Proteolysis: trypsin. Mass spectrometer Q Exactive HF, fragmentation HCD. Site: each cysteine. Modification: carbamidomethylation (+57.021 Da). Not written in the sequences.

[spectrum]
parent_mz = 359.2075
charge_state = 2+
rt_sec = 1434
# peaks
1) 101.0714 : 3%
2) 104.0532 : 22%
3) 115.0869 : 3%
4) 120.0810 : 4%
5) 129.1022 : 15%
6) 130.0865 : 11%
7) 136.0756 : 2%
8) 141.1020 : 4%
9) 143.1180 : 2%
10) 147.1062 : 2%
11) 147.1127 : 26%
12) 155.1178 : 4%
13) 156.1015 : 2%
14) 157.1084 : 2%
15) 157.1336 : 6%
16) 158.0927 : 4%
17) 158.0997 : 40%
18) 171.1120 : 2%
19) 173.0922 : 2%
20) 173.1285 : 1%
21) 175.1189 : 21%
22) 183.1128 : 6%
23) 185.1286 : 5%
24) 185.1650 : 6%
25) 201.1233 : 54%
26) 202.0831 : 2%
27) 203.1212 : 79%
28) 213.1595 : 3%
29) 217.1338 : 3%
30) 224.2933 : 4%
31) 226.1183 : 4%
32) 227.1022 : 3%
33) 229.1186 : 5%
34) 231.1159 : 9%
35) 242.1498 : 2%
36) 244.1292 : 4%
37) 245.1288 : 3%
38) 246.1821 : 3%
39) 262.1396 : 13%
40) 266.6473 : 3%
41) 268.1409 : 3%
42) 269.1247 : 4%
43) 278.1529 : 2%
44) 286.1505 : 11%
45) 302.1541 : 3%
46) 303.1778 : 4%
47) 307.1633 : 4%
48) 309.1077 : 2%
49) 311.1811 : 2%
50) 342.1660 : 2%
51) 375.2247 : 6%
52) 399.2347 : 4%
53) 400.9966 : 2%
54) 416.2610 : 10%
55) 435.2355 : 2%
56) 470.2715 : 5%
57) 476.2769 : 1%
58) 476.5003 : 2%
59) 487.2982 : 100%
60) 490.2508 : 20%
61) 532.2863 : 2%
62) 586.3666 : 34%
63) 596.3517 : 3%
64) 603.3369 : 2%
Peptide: MVAALGR (80%)
Measured neutral mass: 716.400 Da
Matched peaks:
104.0532: imm. M
143.1180: int VA-CO
157.1084: y1-H2O+
157.1336: int AL-CO
158.0927: y1-NH3+
171.1120: int VA
175.1189: y1+
185.1286: int AL
203.1212: a2+
231.1159: b2+
242.1498: int VAA
302.1541: b3+
399.2347: y4-NH3+
416.2610: y4+
470.2715: y5-NH3+
487.2982: y5+
586.3666: y6+